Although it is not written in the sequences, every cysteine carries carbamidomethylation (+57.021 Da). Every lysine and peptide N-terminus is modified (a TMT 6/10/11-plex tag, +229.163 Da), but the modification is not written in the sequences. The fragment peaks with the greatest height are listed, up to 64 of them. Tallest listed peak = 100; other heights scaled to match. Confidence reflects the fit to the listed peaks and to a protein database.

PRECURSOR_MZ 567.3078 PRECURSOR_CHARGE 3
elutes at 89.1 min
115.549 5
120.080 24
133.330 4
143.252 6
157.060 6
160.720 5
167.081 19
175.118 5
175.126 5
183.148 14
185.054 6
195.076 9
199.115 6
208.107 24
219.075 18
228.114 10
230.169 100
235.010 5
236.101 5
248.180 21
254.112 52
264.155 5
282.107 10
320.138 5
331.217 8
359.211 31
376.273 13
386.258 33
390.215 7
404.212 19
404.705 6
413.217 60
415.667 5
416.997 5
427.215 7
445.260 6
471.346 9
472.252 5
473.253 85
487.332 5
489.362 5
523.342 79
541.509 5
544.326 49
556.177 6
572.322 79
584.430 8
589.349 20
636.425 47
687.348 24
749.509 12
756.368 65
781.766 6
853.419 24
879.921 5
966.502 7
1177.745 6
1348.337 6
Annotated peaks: 523.342 y2; 636.425 y3; 749.509 y4; 359.211 b1; 473.253 b2; 572.322 b3; 687.348 b4; 756.368 b5-H3PO4; 853.419 b6-H3PO4; 966.502 b7-H3PO4; 331.217 a1; 445.260 a2; 544.326 a3; 471.346 int(LK); 584.430 int(LLK); 120.080 Imm-F; 230.169 intact tag
Putative peptide: ENVDS(ph)PLLKF, 99%
Modifications: phosphorylation on S5
Calculated mass: 1698.8999 Da
Error: +1.0 ppm
Share of listed intensity explained: 58%
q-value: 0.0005
Species: Homo sapiens
Observed mass: 1698.902 Da
Stretches of unproven order: S5-P6, K9-F10

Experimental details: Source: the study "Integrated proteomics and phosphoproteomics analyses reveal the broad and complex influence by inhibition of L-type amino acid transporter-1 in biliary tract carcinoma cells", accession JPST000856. The origin of the sample is Homo sapiens. Sample details: strain: HuCCT1; material: biliary tract cancer cells; extract: IMAC phosphopeptide enrichment. Digestion protease: trypsin. The experiment used Q Exactive as its mass spectrometer.